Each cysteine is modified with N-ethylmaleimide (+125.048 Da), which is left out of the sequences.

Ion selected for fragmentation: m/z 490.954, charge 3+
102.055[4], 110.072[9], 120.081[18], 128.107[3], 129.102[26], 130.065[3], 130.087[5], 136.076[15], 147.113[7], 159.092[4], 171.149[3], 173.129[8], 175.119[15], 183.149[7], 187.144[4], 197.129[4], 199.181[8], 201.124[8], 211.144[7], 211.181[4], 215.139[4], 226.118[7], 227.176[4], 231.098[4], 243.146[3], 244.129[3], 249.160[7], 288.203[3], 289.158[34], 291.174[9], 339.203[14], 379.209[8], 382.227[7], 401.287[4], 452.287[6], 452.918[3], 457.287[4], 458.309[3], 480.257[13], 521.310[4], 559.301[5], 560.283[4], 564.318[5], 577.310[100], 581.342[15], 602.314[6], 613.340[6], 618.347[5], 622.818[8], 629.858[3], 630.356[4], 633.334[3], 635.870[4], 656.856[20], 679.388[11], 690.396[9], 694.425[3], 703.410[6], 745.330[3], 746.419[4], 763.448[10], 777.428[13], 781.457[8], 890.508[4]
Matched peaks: 175.12 = y1+ +R, 379.21 = y3+ +GF, 480.26 = y4+ +T, 577.31 = y5+ +P, 289.16 = y5++, 690.40 = y6+ +L, 777.43 = y7+ +S, 890.51 = y8+ +I, 243.15 = b2+ +NK, 581.34 = b5+ +PLQ, 291.17 = b5++, 694.43 = b6+ +I, 781.46 = b7+ +S, 559.30 = y5-H2O+, 560.28 = y5-NH3+, 226.12 = b2-NH3+, 564.32 = b5-NH3+, 339.20 = b6-NH3++, 763.45 = b7-H2O+, 382.23 = b7-H2O++, 173.13 = internal IS-CO, 183.15 = internal PL-CO, 201.12 = internal IS, 211.14 = internal PL, 452.29 = internal PLQI, 120.08 = immonium F
Ranking:
* NKPLQISLPTGFR	high
Modified residues: none
Calculated monoisotopic mass: 1469.8354 Da
Share of listed intensity explained: 60%
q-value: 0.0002
Order not fixed by the main ion series: N1-K2, P3-Q5, G11-F12

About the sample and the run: Origin (species): Drosophila melanogaster. The sample: strain: S2R+; material: cells; genotype: control knockdown (lacZ dsRNA). The peptides come from proteins digested with trypsin. Peptides were fragmented with HCD and the spectra were recorded on Q Exactive Plus.